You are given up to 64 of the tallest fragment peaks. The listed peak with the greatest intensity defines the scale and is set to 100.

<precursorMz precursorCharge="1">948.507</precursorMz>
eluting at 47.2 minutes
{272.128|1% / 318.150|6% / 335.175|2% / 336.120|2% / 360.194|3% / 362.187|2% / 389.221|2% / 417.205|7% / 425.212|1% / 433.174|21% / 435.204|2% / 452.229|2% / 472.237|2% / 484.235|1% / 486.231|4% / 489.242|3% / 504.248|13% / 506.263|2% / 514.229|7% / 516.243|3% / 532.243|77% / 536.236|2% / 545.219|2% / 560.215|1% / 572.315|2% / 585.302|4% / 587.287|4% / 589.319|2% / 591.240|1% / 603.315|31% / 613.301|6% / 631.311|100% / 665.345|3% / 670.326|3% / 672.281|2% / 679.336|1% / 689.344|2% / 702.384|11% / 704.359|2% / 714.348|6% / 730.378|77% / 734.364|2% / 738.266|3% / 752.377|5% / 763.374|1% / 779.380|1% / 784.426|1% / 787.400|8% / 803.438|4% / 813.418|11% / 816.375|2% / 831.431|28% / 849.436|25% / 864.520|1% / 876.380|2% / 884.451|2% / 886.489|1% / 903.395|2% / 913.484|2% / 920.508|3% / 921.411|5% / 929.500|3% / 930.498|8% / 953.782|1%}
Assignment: VPYGDVVTV
P(correct): 99%
Runners-up: none
Modified residues: none | Elemental formula: C44H69N9O14 | Monoisotopic mass: 947.4964 Da | Matched intensity: 82% | Bond coverage: 8 of 8 | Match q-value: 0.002 | Taxon: Homo sapiens | Stretches of unproven order: none
Identified fragments:
631.31	b6
730.38	b7
532.24	b5
603.32	a6
831.43	b8
849.44	y8
433.17	internal PYGD
504.25	a5
813.42	b8-H2O
702.38	a7
930.50	p-H2O
514.23	b5-H2O
417.21	b4
318.15	internal PYG
613.30	b6-H2O
752.38	y7
803.44	a8
360.19	b3
589.32	y6
734.36	y7-H2O
336.12	internal YGD
389.22	a4
272.13	internal GDV

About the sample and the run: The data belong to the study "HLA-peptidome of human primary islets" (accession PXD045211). Material from Homo sapiens was analysed. Protease digestion: not performed. Mass spectrometer: timsTOF SCP.